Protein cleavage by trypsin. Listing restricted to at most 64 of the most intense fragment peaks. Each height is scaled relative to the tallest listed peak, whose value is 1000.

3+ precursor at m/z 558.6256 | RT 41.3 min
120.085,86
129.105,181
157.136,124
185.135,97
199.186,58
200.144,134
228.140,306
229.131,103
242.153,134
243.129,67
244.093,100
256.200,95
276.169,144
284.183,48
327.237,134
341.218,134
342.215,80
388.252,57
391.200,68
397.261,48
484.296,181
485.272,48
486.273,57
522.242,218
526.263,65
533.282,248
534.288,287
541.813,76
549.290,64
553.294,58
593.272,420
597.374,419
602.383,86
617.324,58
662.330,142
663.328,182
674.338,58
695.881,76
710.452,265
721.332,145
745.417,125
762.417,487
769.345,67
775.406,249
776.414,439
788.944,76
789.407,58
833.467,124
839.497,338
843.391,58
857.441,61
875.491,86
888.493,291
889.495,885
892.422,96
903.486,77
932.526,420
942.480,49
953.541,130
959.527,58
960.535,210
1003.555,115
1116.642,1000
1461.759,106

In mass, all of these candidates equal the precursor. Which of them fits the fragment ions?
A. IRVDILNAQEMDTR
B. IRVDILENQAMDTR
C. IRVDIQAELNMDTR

Answer: B, IRVDILENQAMDTR.

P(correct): 0.99
Explained peaks: 276.169 -> y_2, 391.200 -> y_3, 522.242 -> y_4, 593.272 -> y_5, 721.332 -> y_6, 185.135 -> b_3++, 484.296 -> b_4, 597.374 -> b_5, 710.452 -> b_6, 839.497 -> b_7, 953.541 -> b_8